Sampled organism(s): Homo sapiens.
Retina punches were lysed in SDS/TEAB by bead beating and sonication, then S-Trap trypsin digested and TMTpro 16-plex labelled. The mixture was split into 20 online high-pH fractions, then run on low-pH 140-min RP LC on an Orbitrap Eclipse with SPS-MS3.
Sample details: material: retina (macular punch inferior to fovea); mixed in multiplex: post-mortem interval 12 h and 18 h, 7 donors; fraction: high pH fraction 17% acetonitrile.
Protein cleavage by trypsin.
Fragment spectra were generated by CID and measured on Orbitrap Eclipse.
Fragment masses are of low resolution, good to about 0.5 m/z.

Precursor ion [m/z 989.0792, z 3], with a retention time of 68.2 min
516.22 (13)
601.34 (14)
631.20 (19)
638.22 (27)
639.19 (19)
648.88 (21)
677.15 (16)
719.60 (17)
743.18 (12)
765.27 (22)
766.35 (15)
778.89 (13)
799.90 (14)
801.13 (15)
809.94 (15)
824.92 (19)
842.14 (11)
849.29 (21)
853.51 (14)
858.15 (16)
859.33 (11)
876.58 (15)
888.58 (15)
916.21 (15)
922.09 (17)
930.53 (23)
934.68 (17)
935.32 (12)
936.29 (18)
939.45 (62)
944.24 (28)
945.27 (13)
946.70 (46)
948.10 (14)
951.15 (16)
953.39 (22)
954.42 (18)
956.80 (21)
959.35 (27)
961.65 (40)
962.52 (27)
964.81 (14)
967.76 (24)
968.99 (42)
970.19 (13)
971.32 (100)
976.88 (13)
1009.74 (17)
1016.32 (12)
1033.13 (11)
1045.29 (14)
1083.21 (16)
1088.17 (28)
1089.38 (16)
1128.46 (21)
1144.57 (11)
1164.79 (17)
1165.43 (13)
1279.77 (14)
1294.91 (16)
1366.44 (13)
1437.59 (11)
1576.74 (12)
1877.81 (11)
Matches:
1) [TMTpro]-GAYGGGYGGYDDYGGYN[Deamidated]DGYGFGSDR [35%]
Observed mass: 2964.216 Da
Ion assignments:
638.22	y(6)+
1088.17	y(10)+
765.27	y(14)++
961.65	y(17)++
1128.46	y(21)++
1437.59	b(12)+
1877.81	b(16)+
939.45	b(16)++
1083.21	b(19)++
1164.79	b(20)++
1294.91	b(23)++
801.13	y(7)+ or b(13)++
858.15	y(8)+ or b(15)++
930.53	b(7)+ or b(16)-H2O++